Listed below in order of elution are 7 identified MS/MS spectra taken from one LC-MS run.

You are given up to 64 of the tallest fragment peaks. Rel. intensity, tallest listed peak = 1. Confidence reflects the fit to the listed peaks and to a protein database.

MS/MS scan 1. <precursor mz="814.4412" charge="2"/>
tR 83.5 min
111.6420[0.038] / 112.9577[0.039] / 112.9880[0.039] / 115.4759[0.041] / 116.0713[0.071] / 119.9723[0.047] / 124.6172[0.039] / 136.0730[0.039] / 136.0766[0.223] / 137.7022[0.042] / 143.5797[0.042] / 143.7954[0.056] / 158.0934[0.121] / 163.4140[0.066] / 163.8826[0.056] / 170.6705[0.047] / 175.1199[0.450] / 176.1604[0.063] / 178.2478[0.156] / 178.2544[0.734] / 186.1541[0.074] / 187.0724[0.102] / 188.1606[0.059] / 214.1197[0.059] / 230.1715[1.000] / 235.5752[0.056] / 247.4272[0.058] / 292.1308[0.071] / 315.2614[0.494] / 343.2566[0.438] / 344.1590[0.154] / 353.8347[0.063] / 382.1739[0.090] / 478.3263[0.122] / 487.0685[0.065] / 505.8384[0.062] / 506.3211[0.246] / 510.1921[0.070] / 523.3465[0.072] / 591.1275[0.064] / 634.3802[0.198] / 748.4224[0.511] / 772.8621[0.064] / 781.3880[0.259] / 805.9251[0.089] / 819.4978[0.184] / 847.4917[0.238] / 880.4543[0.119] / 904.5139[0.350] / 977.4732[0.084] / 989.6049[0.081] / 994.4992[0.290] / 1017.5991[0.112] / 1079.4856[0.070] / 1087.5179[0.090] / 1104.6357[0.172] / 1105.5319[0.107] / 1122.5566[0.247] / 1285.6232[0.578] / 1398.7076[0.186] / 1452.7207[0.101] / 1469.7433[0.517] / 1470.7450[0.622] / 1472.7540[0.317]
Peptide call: [TMT6plex]-LYQNVGLSYGER
Match probability: 0.99
Matched peaks:
111.6420[0.038] (?) / 112.9577[0.039] (?) / 112.9880[0.039] (?) / 115.4759[0.041] (?) / 116.0713[0.071] (?) / 119.9723[0.047] (?) / 124.6172[0.039] (?) / 136.0730[0.039] (?) / 136.0766[0.223] (imm. Y) / 137.7022[0.042] (?) / 143.5797[0.042] (?) / 143.7954[0.056] (?) / 158.0934[0.121] (y1-NH3) / 163.4140[0.066] (?) / 163.8826[0.056] (?) / 170.6705[0.047] (?) / 175.1199[0.450] (y1) / 176.1604[0.063] (?) / 178.2478[0.156] (?) / 178.2544[0.734] (?) / 186.1541[0.074] (?) / 187.0724[0.102] (internal-GE) / 188.1606[0.059] (?) / 214.1197[0.059] (internal-NV) / 230.1715[1.000] (whole tag) / 235.5752[0.056] (?) / 247.4272[0.058] (?) / 292.1308[0.071] (internal-YQ) / 315.2614[0.494] (a1) / 343.2566[0.438] (b1) / 344.1590[0.154] (y3-NH3) / 353.8347[0.063] (?) / 382.1739[0.090] (?) / 478.3263[0.122] (a2) / 487.0685[0.065] (?) / 505.8384[0.062] (?) / 506.3211[0.246] (b2) / 510.1921[0.070] (?) / 523.3465[0.072] (?) / 591.1275[0.064] (?) / 634.3802[0.198] (b3) / 748.4224[0.511] (b4) / 772.8621[0.064] (?) / 781.3880[0.259] (y7) / 805.9251[0.089] (parent-NH3²⁺) / 819.4978[0.184] (a5) / 847.4917[0.238] (b5) / 880.4543[0.119] (y8) / 904.5139[0.350] (b6) / 977.4732[0.084] (y9-NH3) / 989.6049[0.081] (a7) / 994.4992[0.290] (y9) / 1017.5991[0.112] (b7) / 1079.4856[0.070] (?) / 1087.5179[0.090] (?) / 1104.6357[0.172] (b8) / 1105.5319[0.107] (y10-NH3) / 1122.5566[0.247] (y10) / 1285.6232[0.578] (y11) / 1398.7076[0.186] (?) / 1452.7207[0.101] (?) / 1469.7433[0.517] (?) / 1470.7450[0.622] (?) / 1472.7540[0.317] (?)

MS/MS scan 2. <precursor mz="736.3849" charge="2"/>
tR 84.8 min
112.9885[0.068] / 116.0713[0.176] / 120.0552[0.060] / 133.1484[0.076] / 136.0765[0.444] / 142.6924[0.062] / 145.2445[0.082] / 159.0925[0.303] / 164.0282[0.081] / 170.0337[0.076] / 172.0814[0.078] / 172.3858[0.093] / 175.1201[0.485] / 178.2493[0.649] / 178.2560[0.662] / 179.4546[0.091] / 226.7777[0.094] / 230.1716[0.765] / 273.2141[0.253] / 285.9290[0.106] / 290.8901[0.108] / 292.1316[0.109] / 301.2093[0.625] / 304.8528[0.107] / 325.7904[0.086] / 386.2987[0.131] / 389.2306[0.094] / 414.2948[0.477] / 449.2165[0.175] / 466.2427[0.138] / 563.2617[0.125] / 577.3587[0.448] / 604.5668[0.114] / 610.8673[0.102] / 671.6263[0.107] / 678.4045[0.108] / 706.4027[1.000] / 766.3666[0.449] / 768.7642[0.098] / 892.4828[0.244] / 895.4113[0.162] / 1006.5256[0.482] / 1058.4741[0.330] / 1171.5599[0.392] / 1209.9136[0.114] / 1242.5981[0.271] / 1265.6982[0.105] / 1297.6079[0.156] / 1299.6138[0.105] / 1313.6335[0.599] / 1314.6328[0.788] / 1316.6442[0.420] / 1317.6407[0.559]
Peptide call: [TMT6plex]-ALYEWNYQR
Match probability: 0.99
Matched peaks:
112.9885[0.068] (?) / 116.0713[0.176] (?) / 120.0552[0.060] (?) / 133.1484[0.076] (?) / 136.0765[0.444] (imm. Y) / 142.6924[0.062] (?) / 145.2445[0.082] (?) / 159.0925[0.303] (imm. W) / 164.0282[0.081] (?) / 170.0337[0.076] (?) / 172.0814[0.078] (?) / 172.3858[0.093] (?) / 175.1201[0.485] (y1) / 178.2493[0.649] (?) / 178.2560[0.662] (?) / 179.4546[0.091] (?) / 226.7777[0.094] (?) / 230.1716[0.765] (whole tag) / 273.2141[0.253] (a1) / 285.9290[0.106] (?) / 290.8901[0.108] (?) / 292.1316[0.109] (internal-YQ) / 301.2093[0.625] (b1) / 304.8528[0.107] (?) / 325.7904[0.086] (?) / 386.2987[0.131] (a2) / 389.2306[0.094] (?) / 414.2948[0.477] (b2) / 449.2165[0.175] (y3-NH3) / 466.2427[0.138] (y3) / 563.2617[0.125] (y4-NH3) / 577.3587[0.448] (b3) / 604.5668[0.114] (?) / 610.8673[0.102] (?) / 671.6263[0.107] (?) / 678.4045[0.108] (a4) / 706.4027[1.000] (b4) / 766.3666[0.449] (y5) / 768.7642[0.098] (?) / 892.4828[0.244] (b5) / 895.4113[0.162] (y6) / 1006.5256[0.482] (b6) / 1058.4741[0.330] (y7) / 1171.5599[0.392] (y8) / 1209.9136[0.114] (?) / 1242.5981[0.271] (?) / 1265.6982[0.105] (?) / 1297.6079[0.156] (?) / 1299.6138[0.105] (?) / 1313.6335[0.599] (?) / 1314.6328[0.788] (?) / 1316.6442[0.420] (?) / 1317.6407[0.559] (?)

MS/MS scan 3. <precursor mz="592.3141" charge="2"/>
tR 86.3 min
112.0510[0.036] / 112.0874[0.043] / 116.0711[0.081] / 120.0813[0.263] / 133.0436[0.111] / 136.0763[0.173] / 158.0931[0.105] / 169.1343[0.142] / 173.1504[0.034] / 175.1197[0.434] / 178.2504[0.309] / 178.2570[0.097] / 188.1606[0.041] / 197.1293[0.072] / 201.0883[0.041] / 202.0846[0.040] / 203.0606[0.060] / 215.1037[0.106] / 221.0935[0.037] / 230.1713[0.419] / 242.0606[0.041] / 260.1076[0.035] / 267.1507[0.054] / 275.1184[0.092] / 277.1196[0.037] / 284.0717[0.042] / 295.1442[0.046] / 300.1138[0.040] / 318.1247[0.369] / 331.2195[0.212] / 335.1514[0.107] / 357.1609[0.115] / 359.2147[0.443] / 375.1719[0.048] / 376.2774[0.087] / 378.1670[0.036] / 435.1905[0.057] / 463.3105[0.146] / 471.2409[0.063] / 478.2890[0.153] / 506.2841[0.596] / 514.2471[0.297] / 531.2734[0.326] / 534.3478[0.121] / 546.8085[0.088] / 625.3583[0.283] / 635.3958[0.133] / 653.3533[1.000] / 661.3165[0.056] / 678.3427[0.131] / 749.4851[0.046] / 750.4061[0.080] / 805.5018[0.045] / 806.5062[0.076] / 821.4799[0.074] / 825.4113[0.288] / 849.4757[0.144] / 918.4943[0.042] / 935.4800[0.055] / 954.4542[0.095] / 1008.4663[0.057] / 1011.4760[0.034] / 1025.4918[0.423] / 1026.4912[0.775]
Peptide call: [TMT6plex]-EFFPVC[Carbamidomethyl]R
Match probability: 0.99
Matched peaks:
112.0510[0.036] (?) / 112.0874[0.043] (imm. R-NH3) / 116.0711[0.081] (?) / 120.0813[0.263] (imm. F) / 133.0436[0.111] (imm. C(cam)) / 136.0763[0.173] (?) / 158.0931[0.105] (y1-NH3) / 169.1343[0.142] (internal-PV-CO) / 173.1504[0.034] (?) / 175.1197[0.434] (y1) / 178.2504[0.309] (?) / 178.2570[0.097] (?) / 188.1606[0.041] (?) / 197.1293[0.072] (internal-PV) / 201.0883[0.041] (?) / 202.0846[0.040] (?) / 203.0606[0.060] (?) / 215.1037[0.106] (?) / 221.0935[0.037] (?) / 230.1713[0.419] (whole tag) / 242.0606[0.041] (?) / 260.1076[0.035] (internal-VC[Carbamidomethyl]) / 267.1507[0.054] (internal-FF-CO) / 275.1184[0.092] (?) / 277.1196[0.037] (?) / 284.0717[0.042] (?) / 295.1442[0.046] (internal-FF) / 300.1138[0.040] (?) / 318.1247[0.369] (y2-NH3) / 331.2195[0.212] (a1) / 335.1514[0.107] (y2) / 357.1609[0.115] (internal-PVC[Carbamidomethyl]) / 359.2147[0.443] (b1) / 375.1719[0.048] (?) / 376.2774[0.087] (?) / 378.1670[0.036] (?) / 435.1905[0.057] (?) / 463.3105[0.146] (?) / 471.2409[0.063] (?) / 478.2890[0.153] (a2) / 506.2841[0.596] (b2) / 514.2471[0.297] (y4-NH3) / 531.2734[0.326] (y4) / 534.3478[0.121] (?) / 546.8085[0.088] (?) / 625.3583[0.283] (a3) / 635.3958[0.133] (?) / 653.3533[1.000] (b3) / 661.3165[0.056] (y5-NH3) / 678.3427[0.131] (y5) / 749.4851[0.046] (?) / 750.4061[0.080] (b4) / 805.5018[0.045] (?) / 806.5062[0.076] (?) / 821.4799[0.074] (a5) / 825.4113[0.288] (y6) / 849.4757[0.144] (b5) / 918.4943[0.042] (?) / 935.4800[0.055] (?) / 954.4542[0.095] (?) / 1008.4663[0.057] (?) / 1011.4760[0.034] (?) / 1025.4918[0.423] (?) / 1026.4912[0.775] (?)

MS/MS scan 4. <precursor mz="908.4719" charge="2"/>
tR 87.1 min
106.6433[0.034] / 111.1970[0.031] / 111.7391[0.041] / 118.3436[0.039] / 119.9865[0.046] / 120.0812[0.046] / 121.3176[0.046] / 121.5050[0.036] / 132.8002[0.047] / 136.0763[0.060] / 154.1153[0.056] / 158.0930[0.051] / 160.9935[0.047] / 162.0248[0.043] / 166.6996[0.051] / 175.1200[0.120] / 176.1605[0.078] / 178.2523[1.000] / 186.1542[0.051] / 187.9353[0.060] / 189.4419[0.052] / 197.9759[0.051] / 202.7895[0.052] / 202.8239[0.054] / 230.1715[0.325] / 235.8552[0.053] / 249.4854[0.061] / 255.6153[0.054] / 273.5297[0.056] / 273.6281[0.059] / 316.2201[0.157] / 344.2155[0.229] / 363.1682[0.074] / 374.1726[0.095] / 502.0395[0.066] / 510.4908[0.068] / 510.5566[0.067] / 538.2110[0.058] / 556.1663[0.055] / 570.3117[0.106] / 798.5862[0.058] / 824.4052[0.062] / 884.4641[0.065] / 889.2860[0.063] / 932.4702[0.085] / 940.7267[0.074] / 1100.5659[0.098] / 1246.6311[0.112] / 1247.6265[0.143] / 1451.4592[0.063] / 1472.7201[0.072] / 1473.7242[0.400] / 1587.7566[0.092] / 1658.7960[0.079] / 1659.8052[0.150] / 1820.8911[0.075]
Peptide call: [TMT6plex]-NPEFSQYAQIYAR
Match probability: 0.90
Matched peaks:
106.6433[0.034] (?) / 111.1970[0.031] (?) / 111.7391[0.041] (?) / 118.3436[0.039] (?) / 119.9865[0.046] (?) / 120.0812[0.046] (imm. F) / 121.3176[0.046] (?) / 121.5050[0.036] (?) / 132.8002[0.047] (?) / 136.0763[0.060] (imm. Y) / 154.1153[0.056] (?) / 158.0930[0.051] (y1-NH3) / 160.9935[0.047] (?) / 162.0248[0.043] (?) / 166.6996[0.051] (?) / 175.1200[0.120] (y1) / 176.1605[0.078] (?) / 178.2523[1.000] (?) / 186.1542[0.051] (?) / 187.9353[0.060] (?) / 189.4419[0.052] (?) / 197.9759[0.051] (?) / 202.7895[0.052] (?) / 202.8239[0.054] (?) / 230.1715[0.325] (whole tag) / 235.8552[0.053] (?) / 249.4854[0.061] (?) / 255.6153[0.054] (?) / 273.5297[0.056] (?) / 273.6281[0.059] (?) / 316.2201[0.157] (a1) / 344.2155[0.229] (b1) / 363.1682[0.074] (internal-FSQ) / 374.1726[0.095] (internal-PEF) / 502.0395[0.066] (?) / 510.4908[0.068] (?) / 510.5566[0.067] (?) / 538.2110[0.058] (?) / 556.1663[0.055] (?) / 570.3117[0.106] (b3) / 798.5862[0.058] (?) / 824.4052[0.062] (?) / 884.4641[0.065] (y7) / 889.2860[0.063] (?) / 932.4702[0.085] (b6) / 940.7267[0.074] (?) / 1100.5659[0.098] (?) / 1246.6311[0.112] (y10) / 1247.6265[0.143] (y10 iso1) / 1451.4592[0.063] (?) / 1472.7201[0.072] (y12) / 1473.7242[0.400] (?) / 1587.7566[0.092] (?) / 1658.7960[0.079] (?) / 1659.8052[0.150] (?) / 1820.8911[0.075] (?)

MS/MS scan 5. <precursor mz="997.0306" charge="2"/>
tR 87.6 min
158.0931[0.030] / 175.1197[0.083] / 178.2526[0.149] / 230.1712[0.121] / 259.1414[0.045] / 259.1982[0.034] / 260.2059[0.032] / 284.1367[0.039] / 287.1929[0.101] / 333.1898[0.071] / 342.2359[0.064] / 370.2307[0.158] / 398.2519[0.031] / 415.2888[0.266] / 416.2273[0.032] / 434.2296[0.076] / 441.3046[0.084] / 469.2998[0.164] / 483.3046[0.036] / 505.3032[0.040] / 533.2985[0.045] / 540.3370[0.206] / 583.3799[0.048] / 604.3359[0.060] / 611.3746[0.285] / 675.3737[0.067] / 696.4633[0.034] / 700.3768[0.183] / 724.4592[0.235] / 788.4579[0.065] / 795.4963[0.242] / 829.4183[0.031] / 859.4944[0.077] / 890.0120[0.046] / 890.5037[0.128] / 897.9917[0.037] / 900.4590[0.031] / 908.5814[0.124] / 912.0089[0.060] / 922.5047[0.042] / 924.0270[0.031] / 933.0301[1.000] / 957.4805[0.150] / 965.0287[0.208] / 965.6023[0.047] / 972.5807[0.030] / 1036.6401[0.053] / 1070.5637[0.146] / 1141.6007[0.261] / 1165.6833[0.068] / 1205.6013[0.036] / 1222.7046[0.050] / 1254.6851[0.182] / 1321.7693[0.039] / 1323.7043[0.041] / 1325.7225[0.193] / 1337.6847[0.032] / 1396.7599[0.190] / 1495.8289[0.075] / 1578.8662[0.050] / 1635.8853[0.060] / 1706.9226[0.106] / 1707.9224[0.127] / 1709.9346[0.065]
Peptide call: [TMT6plex]-GM[Oxidation]VAALALGAEGVQM[Oxidation]GTR
Match probability: 0.90
Matched peaks:
158.0931[0.030] (y1-NH3) / 175.1197[0.083] (y1) / 178.2526[0.149] (?) / 230.1712[0.121] (whole tag) / 259.1414[0.045] (y2-NH3) / 259.1982[0.034] (a1) / 260.2059[0.032] (?) / 284.1367[0.039] (?) / 287.1929[0.101] (b1) / 333.1898[0.071] (y3) / 342.2359[0.064] (?) / 370.2307[0.158] (b2-CH4SO) / 398.2519[0.031] (?) / 415.2888[0.266] (?) / 416.2273[0.032] (y4-CH4SO) / 434.2296[0.076] (b2) / 441.3046[0.084] (?) / 469.2998[0.164] (b3-CH4SO) / 483.3046[0.036] (?) / 505.3032[0.040] (a3) / 533.2985[0.045] (b3) / 540.3370[0.206] (b4-CH4SO) / 583.3799[0.048] (?) / 604.3359[0.060] (b4) / 611.3746[0.285] (b5-CH4SO) / 675.3737[0.067] (b5) / 696.4633[0.034] (?) / 700.3768[0.183] (y7-CH4SO) / 724.4592[0.235] (b6-CH4SO) / 788.4579[0.065] (b6) / 795.4963[0.242] (b7-CH4SO) / 829.4183[0.031] (y8-CH4SO) / 859.4944[0.077] (b7) / 890.0120[0.046] (?) / 890.5037[0.128] (?) / 897.9917[0.037] (?) / 900.4590[0.031] (y9-CH4SO) / 908.5814[0.124] (b8-CH4SO) / 912.0089[0.060] (?) / 922.5047[0.042] (?) / 924.0270[0.031] (?) / 933.0301[1.000] (?) / 957.4805[0.150] (y10-CH4SO) / 965.0287[0.208] (parent-CH4SO²⁺) / 965.6023[0.047] (b9-CH4SO) / 972.5807[0.030] (b8) / 1036.6401[0.053] (b10-CH4SO) / 1070.5637[0.146] (y11-CH4SO) / 1141.6007[0.261] (y12-CH4SO) / 1165.6833[0.068] (b11-CH4SO) / 1205.6013[0.036] (y12) / 1222.7046[0.050] (b12-CH4SO) / 1254.6851[0.182] (y13-CH4SO) / 1321.7693[0.039] (b13-CH4SO) / 1323.7043[0.041] (?) / 1325.7225[0.193] (y14-CH4SO) / 1337.6847[0.032] (?) / 1396.7599[0.190] (y15-CH4SO) / 1495.8289[0.075] (b14-H2O) / 1578.8662[0.050] (?) / 1635.8853[0.060] (?) / 1706.9226[0.106] (?) / 1707.9224[0.127] (?) / 1709.9346[0.065] (?)

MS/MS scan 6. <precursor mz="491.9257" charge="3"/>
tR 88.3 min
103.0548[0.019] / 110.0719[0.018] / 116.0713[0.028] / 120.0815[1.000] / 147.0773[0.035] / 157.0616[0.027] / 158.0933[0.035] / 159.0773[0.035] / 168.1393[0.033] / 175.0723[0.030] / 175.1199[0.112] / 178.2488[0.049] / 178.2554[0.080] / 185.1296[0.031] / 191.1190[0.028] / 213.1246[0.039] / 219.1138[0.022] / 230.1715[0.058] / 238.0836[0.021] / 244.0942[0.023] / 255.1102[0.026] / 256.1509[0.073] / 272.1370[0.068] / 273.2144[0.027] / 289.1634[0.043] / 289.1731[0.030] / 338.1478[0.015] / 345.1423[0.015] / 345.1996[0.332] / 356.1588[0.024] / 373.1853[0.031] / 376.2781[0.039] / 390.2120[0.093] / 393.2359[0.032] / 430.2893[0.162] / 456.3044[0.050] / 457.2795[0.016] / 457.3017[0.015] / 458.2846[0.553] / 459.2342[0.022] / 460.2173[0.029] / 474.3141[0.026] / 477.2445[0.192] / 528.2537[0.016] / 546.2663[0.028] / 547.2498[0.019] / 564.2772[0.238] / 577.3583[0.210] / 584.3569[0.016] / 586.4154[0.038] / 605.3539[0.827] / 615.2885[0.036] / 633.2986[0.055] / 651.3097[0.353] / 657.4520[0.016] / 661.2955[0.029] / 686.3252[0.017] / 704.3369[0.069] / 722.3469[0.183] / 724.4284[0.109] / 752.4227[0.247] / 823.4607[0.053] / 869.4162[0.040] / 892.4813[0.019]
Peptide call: [TMT6plex]-DLFFASSSTNR
Match probability: 0.99
Matched peaks:
103.0548[0.019] (?) / 110.0719[0.018] (?) / 116.0713[0.028] (?) / 120.0815[1.000] (imm. F) / 147.0773[0.035] (internal-SS-CO) / 157.0616[0.027] (internal-SS-H2O) / 158.0933[0.035] (y1-NH3) / 159.0773[0.035] (internal-AS) / 168.1393[0.033] (?) / 175.0723[0.030] (internal-SS) / 175.1199[0.112] (y1) / 178.2488[0.049] (?) / 178.2554[0.080] (?) / 185.1296[0.031] (?) / 191.1190[0.028] (internal-FA-CO) / 213.1246[0.039] (?) / 219.1138[0.022] (internal-FA) / 230.1715[0.058] (whole tag) / 238.0836[0.021] (?) / 244.0942[0.023] (?) / 255.1102[0.026] (?) / 256.1509[0.073] (?) / 272.1370[0.068] (y2-NH3) / 273.2144[0.027] (?) / 289.1634[0.043] (y2) / 289.1731[0.030] (?) / 338.1478[0.015] (?) / 345.1423[0.015] (?) / 345.1996[0.332] (b1) / 356.1588[0.024] (?) / 373.1853[0.031] (y3-NH3) / 376.2781[0.039] (?) / 390.2120[0.093] (y3) / 393.2359[0.032] (?) / 430.2893[0.162] (a2) / 456.3044[0.050] (?) / 457.2795[0.016] (?) / 457.3017[0.015] (?) / 458.2846[0.553] (b2) / 459.2342[0.022] (y4-H2O) / 460.2173[0.029] (y4-NH3) / 474.3141[0.026] (?) / 477.2445[0.192] (y4) / 528.2537[0.016] (?) / 546.2663[0.028] (y5-H2O) / 547.2498[0.019] (y5-NH3) / 564.2772[0.238] (y5) / 577.3583[0.210] (a3) / 584.3569[0.016] (?) / 586.4154[0.038] (?) / 605.3539[0.827] (b3) / 615.2885[0.036] (?) / 633.2986[0.055] (y6-H2O) / 651.3097[0.353] (y6) / 657.4520[0.016] (?) / 661.2955[0.029] (?) / 686.3252[0.017] (?) / 704.3369[0.069] (y7-H2O) / 722.3469[0.183] (y7) / 724.4284[0.109] (a4) / 752.4227[0.247] (b4) / 823.4607[0.053] (b5) / 869.4162[0.040] (y8) / 892.4813[0.019] (b6-H2O)

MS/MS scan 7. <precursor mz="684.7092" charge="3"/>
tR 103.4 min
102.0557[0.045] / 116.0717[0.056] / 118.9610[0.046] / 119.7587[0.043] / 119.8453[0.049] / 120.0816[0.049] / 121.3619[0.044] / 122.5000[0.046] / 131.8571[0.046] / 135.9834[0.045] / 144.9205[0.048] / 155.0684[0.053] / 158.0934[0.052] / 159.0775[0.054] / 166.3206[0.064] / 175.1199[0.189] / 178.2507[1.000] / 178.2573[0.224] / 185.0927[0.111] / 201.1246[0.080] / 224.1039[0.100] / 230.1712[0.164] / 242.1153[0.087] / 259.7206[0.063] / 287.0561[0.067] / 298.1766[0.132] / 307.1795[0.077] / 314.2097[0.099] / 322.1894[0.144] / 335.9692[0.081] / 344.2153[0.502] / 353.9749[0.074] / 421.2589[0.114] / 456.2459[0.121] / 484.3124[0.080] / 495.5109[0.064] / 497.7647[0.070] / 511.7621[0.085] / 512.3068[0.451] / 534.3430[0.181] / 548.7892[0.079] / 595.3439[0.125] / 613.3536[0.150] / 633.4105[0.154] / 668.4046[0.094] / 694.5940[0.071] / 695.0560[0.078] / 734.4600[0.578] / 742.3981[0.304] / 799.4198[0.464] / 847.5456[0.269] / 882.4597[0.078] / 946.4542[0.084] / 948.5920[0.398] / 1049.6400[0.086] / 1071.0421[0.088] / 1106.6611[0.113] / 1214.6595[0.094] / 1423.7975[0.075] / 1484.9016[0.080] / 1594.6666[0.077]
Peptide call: [TMT6plex]-NPATEGM[Oxidation]GTTLTVLVFR
Match probability: 0.99
Matched peaks:
102.0557[0.045] (imm. E) / 116.0717[0.056] (?) / 118.9610[0.046] (?) / 119.7587[0.043] (?) / 119.8453[0.049] (?) / 120.0816[0.049] (imm. F) / 121.3619[0.044] (?) / 122.5000[0.046] (?) / 131.8571[0.046] (?) / 135.9834[0.045] (?) / 144.9205[0.048] (?) / 155.0684[0.053] (?) / 158.0934[0.052] (y1-NH3) / 159.0775[0.054] (internal-GT) / 166.3206[0.064] (?) / 175.1199[0.189] (y1) / 178.2507[1.000] (?) / 178.2573[0.224] (?) / 185.0927[0.111] (?) / 201.1246[0.080] (internal-TV) / 224.1039[0.100] (?) / 230.1712[0.164] (whole tag) / 242.1153[0.087] (?) / 259.7206[0.063] (?) / 287.0561[0.067] (?) / 298.1766[0.132] (?) / 307.1795[0.077] (?) / 314.2097[0.099] (internal-LTV) / 322.1894[0.144] (y2) / 335.9692[0.081] (?) / 344.2153[0.502] (b1) / 353.9749[0.074] (?) / 421.2589[0.114] (y3) / 456.2459[0.121] (?) / 484.3124[0.080] (a3) / 495.5109[0.064] (?) / 497.7647[0.070] (?) / 511.7621[0.085] (?) / 512.3068[0.451] (b3) / 534.3430[0.181] (y4) / 548.7892[0.079] (?) / 595.3439[0.125] (b4-H2O) / 613.3536[0.150] (b4) / 633.4105[0.154] (y5) / 668.4046[0.094] (?) / 694.5940[0.071] (?) / 695.0560[0.078] (?) / 734.4600[0.578] (y6) / 742.3981[0.304] (b5) / 799.4198[0.464] (b6) / 847.5456[0.269] (y7) / 882.4597[0.078] (b7-CH4SO) / 946.4542[0.084] (b7) / 948.5920[0.398] (y8) / 1049.6400[0.086] (y9) / 1071.0421[0.088] (?) / 1106.6611[0.113] (y10) / 1214.6595[0.094] (?) / 1423.7975[0.075] (?) / 1484.9016[0.080] (?) / 1594.6666[0.077] (?)

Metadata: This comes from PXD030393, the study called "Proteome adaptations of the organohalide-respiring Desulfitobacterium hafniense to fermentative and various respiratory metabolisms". Origin (species): Desulfitobacterium hafniense DCB-2. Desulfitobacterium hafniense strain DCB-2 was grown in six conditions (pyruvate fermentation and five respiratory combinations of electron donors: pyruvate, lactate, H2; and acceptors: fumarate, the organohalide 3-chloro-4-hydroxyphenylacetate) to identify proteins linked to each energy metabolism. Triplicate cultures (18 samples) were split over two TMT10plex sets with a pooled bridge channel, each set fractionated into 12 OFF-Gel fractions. Sample details: strain: DCB-2; material: cells; extract: OFF-Gel peptide fraction; fraction: 08. Digest: trypsin. Acquired on Orbitrap Fusion Lumos with HCD.